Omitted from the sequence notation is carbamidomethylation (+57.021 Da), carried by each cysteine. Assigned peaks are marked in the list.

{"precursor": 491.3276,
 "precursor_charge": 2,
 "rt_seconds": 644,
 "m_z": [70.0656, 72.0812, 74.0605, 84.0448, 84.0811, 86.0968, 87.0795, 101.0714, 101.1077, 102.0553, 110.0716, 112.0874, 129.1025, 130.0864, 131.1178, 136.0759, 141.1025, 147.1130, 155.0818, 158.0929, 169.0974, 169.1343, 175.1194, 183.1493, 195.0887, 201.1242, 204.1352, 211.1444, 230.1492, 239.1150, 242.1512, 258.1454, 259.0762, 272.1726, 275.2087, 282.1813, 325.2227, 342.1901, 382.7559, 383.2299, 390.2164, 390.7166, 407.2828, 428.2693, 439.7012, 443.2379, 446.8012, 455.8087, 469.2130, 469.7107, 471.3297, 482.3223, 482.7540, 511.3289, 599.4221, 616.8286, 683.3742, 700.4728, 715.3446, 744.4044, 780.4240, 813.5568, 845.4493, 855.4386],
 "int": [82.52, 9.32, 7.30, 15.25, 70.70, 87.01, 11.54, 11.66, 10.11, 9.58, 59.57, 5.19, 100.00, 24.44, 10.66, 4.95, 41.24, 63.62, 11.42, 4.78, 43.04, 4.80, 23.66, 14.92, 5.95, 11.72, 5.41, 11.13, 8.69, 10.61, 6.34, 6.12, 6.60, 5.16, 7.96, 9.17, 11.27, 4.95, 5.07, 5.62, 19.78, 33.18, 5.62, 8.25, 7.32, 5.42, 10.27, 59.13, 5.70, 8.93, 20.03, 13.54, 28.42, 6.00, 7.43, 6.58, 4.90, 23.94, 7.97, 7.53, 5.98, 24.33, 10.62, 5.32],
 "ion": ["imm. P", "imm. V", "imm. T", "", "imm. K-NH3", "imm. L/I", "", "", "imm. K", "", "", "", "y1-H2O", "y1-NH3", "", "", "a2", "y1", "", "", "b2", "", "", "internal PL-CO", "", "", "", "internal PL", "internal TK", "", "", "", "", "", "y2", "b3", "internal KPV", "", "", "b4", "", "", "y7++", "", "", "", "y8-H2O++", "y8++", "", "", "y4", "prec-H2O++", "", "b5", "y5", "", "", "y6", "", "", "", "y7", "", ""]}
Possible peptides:
* APLTKPVKK (99%)
Chemical formula: C46H84N12O11
Mass error: +2.4 ppm
Intensity explained: 66%
Cleavages seen: 7 of 8
Measured neutral mass: 980.641 Da
Order not shown by the fragments: P6-V7

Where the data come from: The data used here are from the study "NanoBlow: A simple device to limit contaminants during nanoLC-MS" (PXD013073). The sample was obtained from Mus musculus. Sample details: material: brain tryptic digest; dose: 100 ng peptide injected. Proteins were proteolysed with trypsin. Measured on Q Exactive (HCD).